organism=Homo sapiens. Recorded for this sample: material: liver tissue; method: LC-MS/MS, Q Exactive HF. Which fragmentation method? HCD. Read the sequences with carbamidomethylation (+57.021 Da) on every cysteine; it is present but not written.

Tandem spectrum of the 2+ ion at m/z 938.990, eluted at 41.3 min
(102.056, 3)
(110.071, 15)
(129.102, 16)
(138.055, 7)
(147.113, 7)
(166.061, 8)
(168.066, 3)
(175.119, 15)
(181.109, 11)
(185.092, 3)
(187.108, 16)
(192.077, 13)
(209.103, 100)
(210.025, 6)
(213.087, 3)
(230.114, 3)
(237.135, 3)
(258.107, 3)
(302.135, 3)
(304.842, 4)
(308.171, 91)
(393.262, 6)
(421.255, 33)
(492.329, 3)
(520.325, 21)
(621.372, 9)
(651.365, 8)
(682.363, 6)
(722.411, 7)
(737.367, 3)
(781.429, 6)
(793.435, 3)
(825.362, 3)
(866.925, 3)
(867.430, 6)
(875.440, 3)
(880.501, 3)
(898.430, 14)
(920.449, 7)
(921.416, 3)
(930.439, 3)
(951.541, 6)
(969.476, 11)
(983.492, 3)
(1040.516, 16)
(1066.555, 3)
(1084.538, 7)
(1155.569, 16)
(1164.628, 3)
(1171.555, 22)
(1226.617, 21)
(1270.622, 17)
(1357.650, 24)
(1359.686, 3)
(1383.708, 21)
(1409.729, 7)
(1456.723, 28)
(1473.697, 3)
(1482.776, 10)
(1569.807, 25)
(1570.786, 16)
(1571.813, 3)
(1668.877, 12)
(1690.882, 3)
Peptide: AHVIVMAATNRPNSIDPA
Match confidence: 0.99
Molecular formula: C80H133N25O25S
Theoretical neutral mass: 1875.9625 Da
Matched intensity: 61%
Bonds covered: 11 of 17
Source protein: Transitional endoplasmic reticulum ATPase (VCP, P55072)
Species: Homo sapiens
Observed mass: 1875.965 Da
Ions assigned: 110.071 immonium H; 181.109 a2; 185.092 DP-CO internal; 187.108 y2; 209.103 b2; 213.087 DP internal; 237.135 HV internal; 302.135 y3; 308.171 b3; 393.262 a4; 421.255 b4; 492.329 a5; 520.325 b5; 651.365 b6; 793.435 b8; 983.492 y9; 1084.538 y10; 1155.569 y11; 1164.628 b11; 1226.617 y12; 1357.650 y13; 1456.723 y14; 1569.807 y15; 1668.877 y16; 1690.882 b16